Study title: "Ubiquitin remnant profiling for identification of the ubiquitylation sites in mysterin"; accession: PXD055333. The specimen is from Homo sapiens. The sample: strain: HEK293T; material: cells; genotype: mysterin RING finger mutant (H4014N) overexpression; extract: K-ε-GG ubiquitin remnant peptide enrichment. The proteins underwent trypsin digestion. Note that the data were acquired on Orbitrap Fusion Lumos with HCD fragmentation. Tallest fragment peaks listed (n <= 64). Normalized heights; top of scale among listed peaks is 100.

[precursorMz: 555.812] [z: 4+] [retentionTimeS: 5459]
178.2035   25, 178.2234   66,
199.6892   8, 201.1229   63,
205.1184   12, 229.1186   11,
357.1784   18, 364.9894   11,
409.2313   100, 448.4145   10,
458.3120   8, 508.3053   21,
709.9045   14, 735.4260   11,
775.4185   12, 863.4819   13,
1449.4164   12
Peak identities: 409.2313 y3 +PHR, 205.1184 y3^2, 508.3053 y4 +V, 735.4260 y6 +NL, 863.4819 y7 +Q, 229.1186 b2 +DL, 357.1784 b3 +Q, 201.1229 a2
Plausible peptides:
  DLQLLQGSK[GG]FLQNLVPHR | 0.90
PTMs: a diglycine remnant of ubiquitin on K9; Formula: C99H162N30O28; Calculated monoisotopic mass: 2219.2175 Da; Protein match: Fanconi anemia group I protein (FANCI, Q9NVI1); Organism: Homo sapiens